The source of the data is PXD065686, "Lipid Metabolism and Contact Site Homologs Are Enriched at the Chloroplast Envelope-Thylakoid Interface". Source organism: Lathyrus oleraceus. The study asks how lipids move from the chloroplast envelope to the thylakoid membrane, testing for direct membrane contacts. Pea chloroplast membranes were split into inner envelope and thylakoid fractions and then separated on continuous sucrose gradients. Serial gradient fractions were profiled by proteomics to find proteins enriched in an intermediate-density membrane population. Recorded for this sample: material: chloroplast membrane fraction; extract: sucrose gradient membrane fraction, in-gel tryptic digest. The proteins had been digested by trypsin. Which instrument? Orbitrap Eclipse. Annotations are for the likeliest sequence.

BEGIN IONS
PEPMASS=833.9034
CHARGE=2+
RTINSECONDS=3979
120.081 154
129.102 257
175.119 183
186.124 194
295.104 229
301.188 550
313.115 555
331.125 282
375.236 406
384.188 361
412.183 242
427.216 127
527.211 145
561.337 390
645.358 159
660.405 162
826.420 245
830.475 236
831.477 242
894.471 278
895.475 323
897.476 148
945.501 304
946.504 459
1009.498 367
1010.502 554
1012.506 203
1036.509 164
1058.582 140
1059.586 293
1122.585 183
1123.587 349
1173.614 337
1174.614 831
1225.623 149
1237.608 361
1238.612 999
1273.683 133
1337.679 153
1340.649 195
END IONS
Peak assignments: 175.119 -> y1, 313.115 -> b3-H2O, 331.125 -> b3, 375.236 -> y3, 412.183 -> b4-H2O, 527.211 -> b5-H2O, 561.337 -> y5, 660.405 -> y6, 830.475 -> y8-CH4SO, 831.477 -> y8-CH4SO M+1, 894.471 -> y8, 945.501 -> y9-CH4SO, 1009.498 -> y9, 1058.582 -> y10-CH4SO, 1122.585 -> y10, 1173.614 -> y11-CH4SO, 1237.608 -> y11
Best match: ESNVDLDSM[Oxidation]VSVSLR [99%]
Modifications: oxidation on M9; Calculated monoisotopic mass: 1665.7880 Da; Bond coverage: 9 of 14; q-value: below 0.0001